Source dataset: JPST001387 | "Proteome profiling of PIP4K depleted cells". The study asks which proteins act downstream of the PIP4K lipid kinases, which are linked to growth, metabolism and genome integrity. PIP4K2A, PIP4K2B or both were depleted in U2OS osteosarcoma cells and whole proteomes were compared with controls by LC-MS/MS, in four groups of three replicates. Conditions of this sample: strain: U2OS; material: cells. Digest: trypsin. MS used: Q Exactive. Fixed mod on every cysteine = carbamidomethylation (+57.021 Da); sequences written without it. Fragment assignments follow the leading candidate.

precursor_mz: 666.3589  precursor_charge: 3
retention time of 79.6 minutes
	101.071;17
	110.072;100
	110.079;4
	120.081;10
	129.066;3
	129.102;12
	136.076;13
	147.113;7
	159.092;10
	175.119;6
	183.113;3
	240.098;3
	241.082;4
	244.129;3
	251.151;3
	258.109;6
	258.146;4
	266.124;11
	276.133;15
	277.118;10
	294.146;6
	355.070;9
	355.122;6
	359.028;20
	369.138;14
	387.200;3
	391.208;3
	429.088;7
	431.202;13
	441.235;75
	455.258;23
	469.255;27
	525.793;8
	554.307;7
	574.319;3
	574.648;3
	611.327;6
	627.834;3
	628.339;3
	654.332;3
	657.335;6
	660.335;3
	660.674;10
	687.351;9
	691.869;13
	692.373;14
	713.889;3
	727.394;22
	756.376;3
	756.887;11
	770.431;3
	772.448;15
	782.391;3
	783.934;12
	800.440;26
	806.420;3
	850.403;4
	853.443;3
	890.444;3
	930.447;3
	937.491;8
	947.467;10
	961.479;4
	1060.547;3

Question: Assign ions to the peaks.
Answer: 294.15 (y2) | 431.20 (y3) | 890.44 (y7) | 947.47 (y8) | 1060.55 (y9) | 391.21 (b3) | 687.35 (b6) | 800.44 (b7) | 937.49 (b8) | 469.26 (b8²⁺) | 525.79 (b9²⁺) | 554.31 (b10²⁺) | 627.83 (b11²⁺) | 691.87 (b12²⁺) | 727.39 (b13²⁺) | 783.93 (b14²⁺) | 276.13 (y2-H2O) | 277.12 (y2-NH3) | 930.45 (y8-NH3) | 772.45 (a7) | 660.67 (precursor-NH3³⁺) | 251.15 (int. LH) | 266.12 (int. HQ) | 101.07 (Q immonium) | 110.07 (H immonium) | 120.08 (F immonium) | 628.34 (b11²⁺ 13C) | 692.37 (b12²⁺ 13C)

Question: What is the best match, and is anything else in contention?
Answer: FSRPAQLHIGFQALHQF [probable]

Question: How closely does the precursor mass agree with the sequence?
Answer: The calculated m/z equals 666.3550; accordingly, the error equals +5.9 ppm.